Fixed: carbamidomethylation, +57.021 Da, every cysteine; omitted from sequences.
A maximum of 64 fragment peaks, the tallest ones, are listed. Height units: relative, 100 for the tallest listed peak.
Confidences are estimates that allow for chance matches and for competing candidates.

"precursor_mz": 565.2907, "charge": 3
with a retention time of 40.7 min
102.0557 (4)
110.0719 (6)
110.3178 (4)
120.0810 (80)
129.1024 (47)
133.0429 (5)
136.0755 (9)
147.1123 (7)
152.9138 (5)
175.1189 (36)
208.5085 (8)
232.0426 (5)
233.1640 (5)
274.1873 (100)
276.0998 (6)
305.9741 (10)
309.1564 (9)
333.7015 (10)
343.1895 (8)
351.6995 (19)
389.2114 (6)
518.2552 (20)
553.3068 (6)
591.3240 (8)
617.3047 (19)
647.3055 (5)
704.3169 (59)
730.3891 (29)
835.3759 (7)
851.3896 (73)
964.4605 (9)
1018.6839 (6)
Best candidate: VKNQM(+15.99)ILFGEEDVR
Certainty: 0.99
Formula: C73H120N20O24S; Calculated mass: 1692.8505 Da; Mass error: -0.1 ppm; Share of listed intensity explained: 73%; Bond coverage: 9 of 13; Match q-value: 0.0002; From protein: Angiotensin-converting enzyme 2 (ACE2, Q9BYF1); Taxon: Homo sapiens; Residues whose order the peaks leave open: V1-M5
Annotation:
102.0557 imm(E)
120.0810 imm(F)
175.1189 y1
274.1873 y2
276.0998 internal-QM(+15.99)
309.1564 b5 2+
389.2114 y3
518.2552 y4
553.3068 b5-CH4SO
617.3047 b5
647.3055 y5
704.3169 y6
730.3891 b6
851.3896 y7
964.4605 y8

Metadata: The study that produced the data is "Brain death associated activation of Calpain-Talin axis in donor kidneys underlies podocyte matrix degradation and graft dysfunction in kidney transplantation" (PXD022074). In terms of species, the sample is from Homo sapiens. Sample conditions: run type: fraction series; material: kidney cortex biopsy, pooled; fraction: gel slice 07. Digestion enzyme: trypsin. Measured on Q Exactive HF.